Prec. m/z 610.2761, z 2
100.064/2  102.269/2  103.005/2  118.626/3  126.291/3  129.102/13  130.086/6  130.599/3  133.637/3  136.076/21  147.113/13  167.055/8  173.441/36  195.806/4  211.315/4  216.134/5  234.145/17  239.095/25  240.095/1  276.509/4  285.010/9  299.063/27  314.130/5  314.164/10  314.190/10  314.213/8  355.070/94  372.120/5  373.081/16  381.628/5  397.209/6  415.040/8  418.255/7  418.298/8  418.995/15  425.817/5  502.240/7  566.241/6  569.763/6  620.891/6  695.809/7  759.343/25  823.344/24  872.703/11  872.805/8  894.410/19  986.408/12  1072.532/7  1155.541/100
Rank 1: RM[Oxidation]FDEQYSK, probability 99%
Modified residues: oxidation on M2
Formula: C52H78N14O18S
Calculated monoisotopic mass: 1218.5339 Da
Mass error: +3.1 ppm
Cleavages seen: 4 of 8
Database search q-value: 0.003
From protein: Zinc finger BED domain-containing protein 5 (ZBED5, Q49AG3)
Organism: Homo sapiens
Stretches of unproven order: R1-D4, E5-Q6
Annotation:
* 129.102 = y1-H2O
* 130.086 = y1-NH3
* 136.076 = Y immonium
* 147.113 = y1
* 216.134 = y2-H2O
* 234.145 = y2
* 397.209 = y3
* 502.240 = b4-CH4SO
* 566.241 = b4
* 759.343 = b6-CH4SO
* 823.344 = b6
* 986.408 = b7

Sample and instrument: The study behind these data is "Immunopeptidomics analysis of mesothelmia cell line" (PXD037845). Sample from Homo sapiens. There was no protease digestion in this experiment. Instrument = Orbitrap Fusion.